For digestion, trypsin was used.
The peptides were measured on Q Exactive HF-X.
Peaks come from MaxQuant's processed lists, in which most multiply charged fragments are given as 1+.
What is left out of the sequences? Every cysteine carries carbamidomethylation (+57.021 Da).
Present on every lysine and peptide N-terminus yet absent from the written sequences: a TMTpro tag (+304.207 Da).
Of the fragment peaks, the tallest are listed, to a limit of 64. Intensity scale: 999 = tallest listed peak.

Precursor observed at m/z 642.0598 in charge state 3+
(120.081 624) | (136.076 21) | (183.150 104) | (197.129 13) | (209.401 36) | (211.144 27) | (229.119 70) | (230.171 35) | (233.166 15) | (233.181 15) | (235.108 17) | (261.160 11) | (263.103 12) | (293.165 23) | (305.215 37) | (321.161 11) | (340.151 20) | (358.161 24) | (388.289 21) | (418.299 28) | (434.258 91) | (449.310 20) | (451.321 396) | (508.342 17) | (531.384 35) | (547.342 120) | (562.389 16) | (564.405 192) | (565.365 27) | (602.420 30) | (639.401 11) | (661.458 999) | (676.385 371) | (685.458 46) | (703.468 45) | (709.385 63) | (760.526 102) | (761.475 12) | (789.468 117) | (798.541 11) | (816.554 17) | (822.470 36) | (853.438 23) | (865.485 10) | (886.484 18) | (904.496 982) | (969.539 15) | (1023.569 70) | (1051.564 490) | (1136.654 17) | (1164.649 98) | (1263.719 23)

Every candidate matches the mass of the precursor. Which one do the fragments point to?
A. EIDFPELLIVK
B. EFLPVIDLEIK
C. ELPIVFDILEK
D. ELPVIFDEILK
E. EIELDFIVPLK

E
Matched b and y ions by option: 3 for A, 3 for B, 3 for C, 4 for D and 12 for E.

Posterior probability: 0.99
Assignments:
ion	m/z
F immonium	120.081
internal PL-CO	183.150
internal VP	197.129
internal PL	211.144
internal LD	229.119
internal FI-CO	233.166
internal DF-CO	235.108
internal FI	261.160
internal DF	263.103
tag ion	305.215
internal ELD-H2O	340.151
internal ELD	358.161
b1	434.258
y1	451.321
b2	547.342
y2	564.405
y3	661.458
b3	676.385
y4	760.526
a4	761.475
b4	789.468
b5-H2O	886.484
b5	904.496
a6	1023.569
b6	1051.564
a7	1136.654
b7	1164.649
b8	1263.719